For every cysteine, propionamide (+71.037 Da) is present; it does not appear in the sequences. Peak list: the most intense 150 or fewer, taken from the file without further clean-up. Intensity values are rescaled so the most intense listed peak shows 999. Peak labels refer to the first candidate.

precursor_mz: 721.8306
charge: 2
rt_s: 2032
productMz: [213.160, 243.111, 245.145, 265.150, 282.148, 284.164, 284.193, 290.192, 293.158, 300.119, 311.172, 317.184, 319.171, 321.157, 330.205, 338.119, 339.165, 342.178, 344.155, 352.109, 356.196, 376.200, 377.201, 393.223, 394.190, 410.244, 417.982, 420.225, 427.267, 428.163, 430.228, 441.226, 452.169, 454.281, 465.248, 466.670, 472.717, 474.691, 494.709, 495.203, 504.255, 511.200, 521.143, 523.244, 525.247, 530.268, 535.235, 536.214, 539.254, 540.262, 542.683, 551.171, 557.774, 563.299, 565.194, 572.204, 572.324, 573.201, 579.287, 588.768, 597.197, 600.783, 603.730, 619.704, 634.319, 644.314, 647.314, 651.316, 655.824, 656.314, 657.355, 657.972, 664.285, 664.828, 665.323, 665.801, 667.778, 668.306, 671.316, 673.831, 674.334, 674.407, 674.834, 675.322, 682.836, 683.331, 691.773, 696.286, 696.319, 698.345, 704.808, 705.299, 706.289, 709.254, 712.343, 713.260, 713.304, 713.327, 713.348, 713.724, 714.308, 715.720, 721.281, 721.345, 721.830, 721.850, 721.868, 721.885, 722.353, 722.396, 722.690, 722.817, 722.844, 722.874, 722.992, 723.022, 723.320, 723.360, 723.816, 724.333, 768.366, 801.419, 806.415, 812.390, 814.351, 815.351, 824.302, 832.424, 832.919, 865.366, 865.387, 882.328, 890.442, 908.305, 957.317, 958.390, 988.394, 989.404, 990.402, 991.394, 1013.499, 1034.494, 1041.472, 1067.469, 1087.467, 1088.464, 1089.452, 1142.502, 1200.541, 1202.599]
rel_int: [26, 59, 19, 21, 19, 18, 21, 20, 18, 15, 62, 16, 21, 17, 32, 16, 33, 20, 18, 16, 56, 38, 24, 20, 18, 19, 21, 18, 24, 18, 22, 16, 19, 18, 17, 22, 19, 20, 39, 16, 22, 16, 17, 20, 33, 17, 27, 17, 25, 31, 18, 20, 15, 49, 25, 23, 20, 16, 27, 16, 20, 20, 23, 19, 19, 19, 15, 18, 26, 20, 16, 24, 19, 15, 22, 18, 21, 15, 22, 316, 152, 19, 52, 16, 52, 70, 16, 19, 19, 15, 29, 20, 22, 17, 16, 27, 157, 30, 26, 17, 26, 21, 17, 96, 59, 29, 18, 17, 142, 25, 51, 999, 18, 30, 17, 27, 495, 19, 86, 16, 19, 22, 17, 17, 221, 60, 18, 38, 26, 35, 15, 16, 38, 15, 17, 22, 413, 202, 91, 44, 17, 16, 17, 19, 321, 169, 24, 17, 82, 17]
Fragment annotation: 319.171: y(3) +GSR | 376.200: y(4) +G | 539.254: y(5) +Y | 713.304: y(6) +C | 814.351: y(7) +T | 988.394: y(8) +C | 494.709: y(8)^2 | 1087.467: y(9) +V | 1200.541: y(10) +L | 600.783: y(10)^2 | 243.111: b(3) +GNA | 356.196: b(4) +L | 1067.469: b(9) | 696.286: y(6)-NH3 | 535.235: y(9)-H2O^2 | 339.165: b(4)-NH3 | 712.343: b(7)-H2O | 713.327: precursor-NH3^2 | 721.830: precursor^2 | 213.160: int(LV) | 338.119: int(CY) | 815.351: y(7) isotope | 989.404: y(8) isotope | 990.402: y(8) 2nd isotope | 1088.464: y(9) isotope
Best candidate: GNALVCTCYGGSR, probability 99%
Calculated mass: 1441.6442 Da; From protein: Fibronectin (FN1, P02751); Position in protein: 71-83; Protein's organism: Homo sapiens; Observed mass: 1441.647 Da; Order not shown by the fragments: G1-A3, G11-R13

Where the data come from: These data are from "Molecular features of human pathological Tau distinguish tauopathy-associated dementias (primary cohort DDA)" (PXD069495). Sample: Homo sapiens. The sample: material: cerebral cortex; clinical group: Alzheimer disease; extract: sarkosyl-insoluble fraction. Digestion: trypsin. Instrument for these spectra: timsTOF Pro.